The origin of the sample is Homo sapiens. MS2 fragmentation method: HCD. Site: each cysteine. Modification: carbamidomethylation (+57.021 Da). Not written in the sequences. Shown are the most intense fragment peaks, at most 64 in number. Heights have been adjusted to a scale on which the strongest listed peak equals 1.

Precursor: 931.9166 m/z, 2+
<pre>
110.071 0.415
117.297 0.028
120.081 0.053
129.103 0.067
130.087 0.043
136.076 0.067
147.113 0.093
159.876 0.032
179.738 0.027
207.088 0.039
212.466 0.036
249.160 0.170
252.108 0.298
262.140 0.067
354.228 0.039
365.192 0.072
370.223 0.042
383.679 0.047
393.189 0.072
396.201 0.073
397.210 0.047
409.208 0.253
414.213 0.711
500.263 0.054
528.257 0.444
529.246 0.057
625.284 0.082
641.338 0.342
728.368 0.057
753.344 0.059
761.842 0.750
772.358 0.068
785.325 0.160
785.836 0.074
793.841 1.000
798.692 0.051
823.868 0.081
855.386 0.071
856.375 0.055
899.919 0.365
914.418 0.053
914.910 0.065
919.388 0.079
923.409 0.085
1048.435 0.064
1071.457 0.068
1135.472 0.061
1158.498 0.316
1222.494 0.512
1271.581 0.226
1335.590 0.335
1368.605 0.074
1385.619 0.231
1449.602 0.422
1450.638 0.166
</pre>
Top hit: YIHNLSSEM(+15.99)FSEFDK [99%]
Chemical formula: C83H119N19O28S | Theoretical neutral mass: 1861.8193 Da | Mass error: -0.3 ppm | Intensity explained: 88% | Source protein: Prolactin (PRL, P01236) | Location: 56-70 | Taxon: Homo sapiens | Precursor neutral mass: 1861.819 Da | Order taken from the database: Y1-I2, S11-E12
Peak labels: immonium H 110.071, immonium F 120.081, y1-H2O 129.103, y1-NH3 130.087, immonium Y 136.076, y1 147.113, a2 249.160, int. HN 252.108, y2 262.140, int. IHN 365.192, b3-H2O 396.201, y3 409.208, b3 414.213, a4 500.263, b4 528.257, y5 625.284, b5 641.338, b6 728.368, y13-CH4SO^2+ 761.842, y6 772.358, y13-NH3^2+ 785.325, y13^2+ 793.841, y7-CH4SO 855.386, parent-CH4SO^2+ 899.919, y7 919.388, parent-NH3^2+ 923.409, y8 1048.435, y9-CH4SO 1071.457, y9 1135.472, y10-CH4SO 1158.498, y10 1222.494, y11-CH4SO 1271.581, y11 1335.590, y12-CH4SO 1385.619, y12 1449.602